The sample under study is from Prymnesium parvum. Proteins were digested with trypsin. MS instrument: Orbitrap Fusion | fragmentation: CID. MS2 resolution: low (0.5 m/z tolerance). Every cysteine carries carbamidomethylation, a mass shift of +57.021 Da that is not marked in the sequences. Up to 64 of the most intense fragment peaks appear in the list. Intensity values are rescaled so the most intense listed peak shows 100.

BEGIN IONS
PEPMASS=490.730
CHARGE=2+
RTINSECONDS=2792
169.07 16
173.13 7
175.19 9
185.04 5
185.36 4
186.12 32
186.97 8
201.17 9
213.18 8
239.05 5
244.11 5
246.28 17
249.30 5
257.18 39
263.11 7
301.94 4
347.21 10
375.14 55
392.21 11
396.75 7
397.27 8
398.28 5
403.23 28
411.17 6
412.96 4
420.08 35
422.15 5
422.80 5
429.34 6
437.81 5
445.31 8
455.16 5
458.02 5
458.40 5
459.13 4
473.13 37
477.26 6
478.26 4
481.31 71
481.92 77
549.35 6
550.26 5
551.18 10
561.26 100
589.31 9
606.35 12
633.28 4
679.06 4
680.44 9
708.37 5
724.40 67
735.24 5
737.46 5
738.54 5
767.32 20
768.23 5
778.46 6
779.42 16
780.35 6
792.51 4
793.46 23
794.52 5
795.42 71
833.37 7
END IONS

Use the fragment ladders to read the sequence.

The 2+ precursor at m/z 490.730 corresponds to a neutral mass of 979.445 Da.

Here is the y series, read from the C-terminus and starting from water plus a proton (19.018):
y1 175.19: +156.17 = R
y2 246.28: +71.09 = A
y3 375.14: +128.86 = E
y4 561.26: +186.12 = W
y5 724.40: +163.14 = Y
y6 795.42: +71.02 = A
From the last y ion up to MH+: 185.03 = possibly A + N, or G + K/Q

b-ion ladder, read starting at the N-terminus, from a single proton (1.007):
b2 186.12: +185.11 = possibly A + N, or G + K/Q
b3 257.18: +71.06 = A
b4 420.08: +162.90 = Y
b5 606.35: +186.27 = W
The whole peptide (MH+ - H2O) lies 356.09 above the last b ion, matching a stretch that the mass alone does not identify

These singly charged ions give only part of the sequence: [185.11 Da]AYWEAR.

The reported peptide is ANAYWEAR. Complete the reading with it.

Gap 185.11 -> AN (185.080)
Its calculated mass is 979.451 Da, and the precursor gives 979.445.

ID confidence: 99%
Marked peaks: 175.19 [y1] | 246.28 [y2] | 375.14 [y3] | 561.26 [y4] | 724.40 [y5] | 795.42 [y6] | 186.12 [b2] | 257.18 [b3] | 420.08 [b4] | 606.35 [b5] | 169.07 [b2-NH3] | 403.23 [b4-NH3] | 589.31 [b5-NH3] | 392.21 [a4] | 481.92 [p-H2O^2]